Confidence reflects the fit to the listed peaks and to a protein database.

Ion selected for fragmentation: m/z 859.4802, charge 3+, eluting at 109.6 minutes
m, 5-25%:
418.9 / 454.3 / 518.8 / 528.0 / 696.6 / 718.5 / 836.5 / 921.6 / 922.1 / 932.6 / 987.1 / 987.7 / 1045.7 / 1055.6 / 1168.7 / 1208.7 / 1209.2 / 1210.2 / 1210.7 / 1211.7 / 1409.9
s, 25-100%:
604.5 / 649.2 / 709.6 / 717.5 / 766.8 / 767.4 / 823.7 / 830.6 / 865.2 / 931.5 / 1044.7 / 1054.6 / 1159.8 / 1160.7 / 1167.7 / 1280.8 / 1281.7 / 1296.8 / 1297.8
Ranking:
#1 [TMTpro]-DYLGTAELLHDLTLIQTSLR, 0.99
Modifications: a TMTpro tag on the N-terminus | Mass error: +0.2 ppm | Matched intensity: 84% | Backbone bonds with an ion: 9 of 19 | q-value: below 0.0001 | Source protein: Phosphoenolpyruvate carboxylase (ppc, A0A291Q9V6) | Protein's organism: Streptomyces formicae | Precursor neutral mass: 2575.419 Da | Order not shown by the fragments: D1-E7, Q16-R20
Assigned peaks:
528.0  b7++
604.5  y5
649.2  y11++
696.6  b3 or y12-H2O++
709.6  b10++
717.5  y6
718.5  y6 isotope
767.4  b11++
823.7  b12++
830.6  y7
836.5  b5-H2O
865.2  b13-H2O++
921.6  b14-H2O++
931.5  y8
932.6  y8 isotope
987.1  b15++
1044.7  y9
1045.7  y9 isotope
1054.6  b7
1055.6  b7 isotope
1159.8  y10
1160.7  y10 isotope
1167.7  b8
1168.7  b8 isotope
1280.8  b9
1281.7  b9 isotope
1296.8  y11
1297.8  y11 isotope
1409.9  y12

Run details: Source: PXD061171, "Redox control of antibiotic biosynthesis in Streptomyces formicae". Source organism: Streptomyces formicae. Sample conditions: material: whole-cell biomass; medium: SFM agar; time: 5 days growth. Proteolytic enzyme: trypsin. Spectra were acquired by CID fragmentation; the instrument was Orbitrap Eclipse. Fragment m/z values are accurate only to about 0.5.